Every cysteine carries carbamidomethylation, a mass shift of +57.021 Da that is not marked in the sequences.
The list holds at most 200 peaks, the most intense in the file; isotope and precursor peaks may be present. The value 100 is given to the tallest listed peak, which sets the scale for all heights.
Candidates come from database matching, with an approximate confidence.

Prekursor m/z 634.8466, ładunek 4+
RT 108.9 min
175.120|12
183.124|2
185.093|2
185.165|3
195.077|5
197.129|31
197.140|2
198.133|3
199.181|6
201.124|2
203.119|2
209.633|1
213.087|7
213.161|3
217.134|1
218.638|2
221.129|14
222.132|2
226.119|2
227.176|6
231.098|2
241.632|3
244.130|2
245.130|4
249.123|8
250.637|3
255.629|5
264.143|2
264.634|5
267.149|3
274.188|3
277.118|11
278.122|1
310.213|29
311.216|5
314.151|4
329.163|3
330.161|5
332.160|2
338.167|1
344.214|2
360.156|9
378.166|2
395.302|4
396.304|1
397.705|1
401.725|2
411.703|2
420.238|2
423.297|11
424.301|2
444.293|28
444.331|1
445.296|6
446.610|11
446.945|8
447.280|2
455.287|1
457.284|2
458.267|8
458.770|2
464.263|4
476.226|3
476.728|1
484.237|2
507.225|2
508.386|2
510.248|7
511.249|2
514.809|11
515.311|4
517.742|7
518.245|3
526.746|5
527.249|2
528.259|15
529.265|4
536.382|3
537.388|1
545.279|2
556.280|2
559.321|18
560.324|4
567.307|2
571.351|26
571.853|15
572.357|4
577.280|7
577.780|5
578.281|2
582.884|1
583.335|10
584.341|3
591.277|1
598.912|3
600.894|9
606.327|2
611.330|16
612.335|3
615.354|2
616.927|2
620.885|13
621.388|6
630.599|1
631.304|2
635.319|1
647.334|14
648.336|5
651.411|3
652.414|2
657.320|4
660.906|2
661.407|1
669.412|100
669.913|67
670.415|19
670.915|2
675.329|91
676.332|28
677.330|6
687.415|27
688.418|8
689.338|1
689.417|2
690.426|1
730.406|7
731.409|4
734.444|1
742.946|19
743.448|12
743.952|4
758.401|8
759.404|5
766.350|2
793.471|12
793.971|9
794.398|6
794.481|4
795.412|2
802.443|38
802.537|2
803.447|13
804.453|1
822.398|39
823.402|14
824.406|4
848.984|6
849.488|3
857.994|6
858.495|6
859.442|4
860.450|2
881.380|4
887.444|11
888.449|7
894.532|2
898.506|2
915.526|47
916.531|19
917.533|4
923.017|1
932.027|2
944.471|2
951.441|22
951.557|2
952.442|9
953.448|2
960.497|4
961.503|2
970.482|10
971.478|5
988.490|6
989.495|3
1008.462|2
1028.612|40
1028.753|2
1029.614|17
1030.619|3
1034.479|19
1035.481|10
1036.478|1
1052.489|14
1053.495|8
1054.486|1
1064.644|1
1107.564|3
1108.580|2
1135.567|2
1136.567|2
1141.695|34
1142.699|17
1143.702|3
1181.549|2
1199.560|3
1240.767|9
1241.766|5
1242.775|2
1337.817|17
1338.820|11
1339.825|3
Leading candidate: [Delta:H(2)C(2)]-RM[Oxidation]PTFFETFPVLLLDKDGIVR
Confidence: 0.80
Competing matches: something else (0.20)
Peaks accounted for: 669.412 = y12++, 675.329 = b5, 669.913 = y12++ isotope, 915.526 = y8, 1028.612 = y9, 822.398 = b6, 802.443 = y7, 1141.695 = y10, 197.129 = internal PV, 310.213 = internal PVL, 676.332 = b5 isotope, 444.293 = y4, 687.415 = y6, 571.351 = y10++, 951.441 = b7, 742.946 = y13++, 916.531 = y8 isotope, 1034.479 = b8-H2O, 670.415 = y12++ 2nd isotope, 559.321 = y5, 1029.614 = y9 isotope, 1337.817 = y12, 1142.699 = y10 isotope, 611.330 = b5-CH4SO, 528.259 = b4, 571.853 = y10++ isotope, 1052.489 = b8, 647.334 = a5, 221.129 = internal TF-CO, 823.402 = b6 isotope, 803.447 = y7 isotope, 620.885 = y11++, 743.448 = y13++ isotope, 793.471 = y14++, 175.120 = y1, 423.297 = internal PVLL, 446.610 = y12+++, 514.809 = y9++, 887.444 = b7-CH4SO, 1338.820 = y12 isotope, 277.118 = internal FE, 1035.481 = b8-H2O isotope, 1240.767 = y11, 793.971 = y14++ isotope, 952.442 = b7 isotope, 360.156 = internal FET-H2O, 446.945 = y12+++ isotope, 249.123 = internal TF, 458.267 = y8++, 1053.495 = b8 isotope, 688.418 = y6 isotope, 758.401 = b6-CH4SO, 213.087 = internal ET-H2O, 510.248 = b4-H2O, 517.742 = b8-H2O++, 888.449 = b7-CH4SO isotope, 848.984 = y15-H2O++, 857.994 = y15++, 677.330 = b5 2nd isotope, 858.495 = y15++ isotope, 988.490 = b8-CH4SO, 199.181 = internal LL-CO, 621.388 = y11++ isotope, 227.176 = internal LL, 445.296 = y4 isotope, 794.398 = a6, 255.629 = b4-H2O++, 330.161 = b2, 759.404 = b6-CH4SO isotope, 1241.766 = y11 isotope, 648.336 = a5 isotope, 526.746 = b8++, 311.216 = internal PVL isotope, 264.634 = b4++, 560.324 = y5 isotope, 743.952 = y13++ 2nd isotope, 572.357 = y10++ 2nd isotope, 464.263 = b4-CH4SO, 657.320 = b5-H2O, 529.265 = b4 isotope, 245.130 = internal FP, 515.311 = y9++ isotope, 917.533 = y8 2nd isotope, 824.406 = b6 2nd isotope, 1143.702 = y10 2nd isotope, 518.245 = b8-H2O++ isotope, 213.161 = internal VL, 651.411 = internal PVLLLD, 1339.825 = y12 2nd isotope, 612.335 = b5-CH4SO isotope, 329.163 = b5-H2O++, 536.382 = internal PVLLL, 989.495 = b8-CH4SO isotope, 849.488 = y15-H2O++ isotope, 274.188 = y2, 1030.619 = y9 2nd isotope, 185.165 = internal VL-CO, 476.226 = b7++, 198.133 = internal PV isotope, 1199.560 = b9, 457.284 = internal FPVL, 411.703 = b6++, 183.124 = b1, 447.280 = y12+++ 2nd isotope, 670.915 = y12++ 3rd isotope, 953.448 = b7 2nd isotope, 424.301 = internal PVLL isotope, 511.249 = b4-H2O isotope, 244.130 = internal DK, 378.166 = internal FET, 401.725 = y7++, 344.214 = y6++, 527.249 = b8++ isotope, 231.098 = internal ET, 1181.549 = b9-H2O, 898.506 = y8-NH3, 689.417 = y6 2nd isotope, 1242.775 = y11 2nd isotope, 222.132 = internal TF-CO isotope, 458.770 = y8++ isotope, 652.414 = internal PVLLLD isotope, 689.338 = b11-H2O++, 1036.478 = b8-H2O 2nd isotope, 923.017 = y16-NH3++, 804.453 = y7 2nd isotope, 455.287 = internal LLLD, 690.426 = y6 3rd isotope, 338.167 = b5++, 278.122 = internal FE isotope, 537.388 = internal PVLLL isotope, 591.277 = b9-H2O++, 476.728 = b7++ isotope, 217.134 = internal FP-CO

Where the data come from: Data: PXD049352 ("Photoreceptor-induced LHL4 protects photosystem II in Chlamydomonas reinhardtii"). The origin of the sample is Chlamydomonas reinhardtii. Protease for the digest: trypsin. Recorded on Orbitrap Exploris 480.